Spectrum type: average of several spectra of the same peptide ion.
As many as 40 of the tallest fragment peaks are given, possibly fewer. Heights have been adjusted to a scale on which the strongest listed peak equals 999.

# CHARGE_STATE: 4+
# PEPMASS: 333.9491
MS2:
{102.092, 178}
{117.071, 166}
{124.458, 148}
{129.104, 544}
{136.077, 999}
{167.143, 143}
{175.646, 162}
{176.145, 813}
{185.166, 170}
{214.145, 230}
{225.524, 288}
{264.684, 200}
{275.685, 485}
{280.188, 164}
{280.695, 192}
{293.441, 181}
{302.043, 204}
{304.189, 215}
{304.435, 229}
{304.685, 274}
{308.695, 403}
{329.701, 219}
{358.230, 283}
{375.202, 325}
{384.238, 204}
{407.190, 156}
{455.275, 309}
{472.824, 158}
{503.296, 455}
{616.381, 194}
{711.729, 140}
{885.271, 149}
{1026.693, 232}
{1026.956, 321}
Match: LRNAYVIKAER
Assignment confidence: 99%
Modified residues: none
Calculated monoisotopic mass: 1331.7674 Da
Bond coverage: 6 of 10
Source protein: Glutamine--tRNA ligase (glnS, P00962)
Taxon: Escherichia coli
Residues whose order the peaks leave open: L1-N3, A9-R11
Peak labels: {"136.077": "immonium Y", "308.695": "y5^2", "358.230": "y6^2", "375.202": "y3", "384.238": "b3", "455.275": "b4", "503.296": "y4", "616.381": "y5"}

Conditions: The sample under study is from Escherichia coli. Fragmentation: HCD.